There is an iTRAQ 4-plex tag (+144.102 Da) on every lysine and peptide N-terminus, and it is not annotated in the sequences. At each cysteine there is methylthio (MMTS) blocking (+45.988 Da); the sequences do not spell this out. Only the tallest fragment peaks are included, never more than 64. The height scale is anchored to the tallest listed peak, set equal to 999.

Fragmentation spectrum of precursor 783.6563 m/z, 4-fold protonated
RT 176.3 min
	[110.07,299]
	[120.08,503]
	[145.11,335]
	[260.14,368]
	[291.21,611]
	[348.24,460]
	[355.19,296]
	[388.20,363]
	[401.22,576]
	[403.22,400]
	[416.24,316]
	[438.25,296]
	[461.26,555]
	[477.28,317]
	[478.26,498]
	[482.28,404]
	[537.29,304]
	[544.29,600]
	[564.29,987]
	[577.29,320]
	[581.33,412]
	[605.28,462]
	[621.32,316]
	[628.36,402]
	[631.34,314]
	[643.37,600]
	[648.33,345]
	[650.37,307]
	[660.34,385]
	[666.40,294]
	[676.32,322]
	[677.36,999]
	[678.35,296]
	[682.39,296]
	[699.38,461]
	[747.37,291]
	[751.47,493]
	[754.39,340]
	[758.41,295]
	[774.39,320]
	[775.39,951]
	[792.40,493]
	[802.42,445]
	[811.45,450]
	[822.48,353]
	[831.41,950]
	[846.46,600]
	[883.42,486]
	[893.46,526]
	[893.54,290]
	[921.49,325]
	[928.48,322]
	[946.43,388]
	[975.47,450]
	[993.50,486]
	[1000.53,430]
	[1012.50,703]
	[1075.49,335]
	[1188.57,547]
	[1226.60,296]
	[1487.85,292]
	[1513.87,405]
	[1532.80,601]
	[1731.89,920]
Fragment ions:
774.39: y7
831.41: y8 +G
946.43: y9 +D
1075.49: y10 +E
1188.57: y11 +L
260.14: b1 +D
1532.80: b13
802.42: b14++ +A
1731.89: b16 +AG
120.08: F immonium
Suggested sequence: DFAGADAIRQELTAAGVILEDGPGGTTWR - probable, 90%
Modifications: only the fixed ones; Chemical formula: C134[13C]3H215N38[15N]O45; Share of listed intensity explained: 19%; Backbone bonds with an ion: 9 of 28; Taxon: Acidithiobacillus ferrooxidans; Observed mass: 3130.596 Da; Residues the ladder does not order: F2-T13, A15-G16, V17-I18, P23-R29

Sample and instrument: The sample under study is from Acidithiobacillus ferrooxidans ATCC 53993. Experimental condition: strain: ATCC 53993; material: cells; itraq mix: control (114), adapted to 100 mM CdSO4 (115), 60 min shock in 75 mM CdSO4 (116). Proteins were subjected to digestion with trypsin. The measurements were made on TripleTOF 5600.